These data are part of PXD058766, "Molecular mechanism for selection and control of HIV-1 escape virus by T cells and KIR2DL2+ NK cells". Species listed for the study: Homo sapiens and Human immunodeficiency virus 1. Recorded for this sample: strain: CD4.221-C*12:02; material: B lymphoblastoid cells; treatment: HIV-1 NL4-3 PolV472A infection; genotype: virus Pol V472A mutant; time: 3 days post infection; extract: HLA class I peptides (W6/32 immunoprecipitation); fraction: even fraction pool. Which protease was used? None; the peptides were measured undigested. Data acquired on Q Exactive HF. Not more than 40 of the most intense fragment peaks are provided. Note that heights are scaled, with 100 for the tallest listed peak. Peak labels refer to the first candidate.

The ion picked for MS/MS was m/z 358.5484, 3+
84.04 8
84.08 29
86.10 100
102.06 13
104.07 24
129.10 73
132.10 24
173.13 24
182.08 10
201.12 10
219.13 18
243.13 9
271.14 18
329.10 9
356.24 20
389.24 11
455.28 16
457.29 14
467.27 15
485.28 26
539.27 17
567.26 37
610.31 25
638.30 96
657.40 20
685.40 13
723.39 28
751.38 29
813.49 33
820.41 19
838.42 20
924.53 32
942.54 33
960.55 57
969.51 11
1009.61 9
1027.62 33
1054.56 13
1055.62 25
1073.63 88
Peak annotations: y1 +L 132.10, y3 +KE 389.24, b4 485.28, b6 +LS 685.40, b7 +K 813.49, b8 +E 942.54, y2-18 243.13, b4-18 467.27, b8-18 924.53, a4 457.29, a6 657.40, parent 1073.63, Imm-E-18 84.04, Imm-K-17 84.08, Imm-L/I 86.10, Imm-E 102.06
Sequence: KAERLSKEL
Confidence: 45%
Other contenders: RAKESLKEL, probability 40%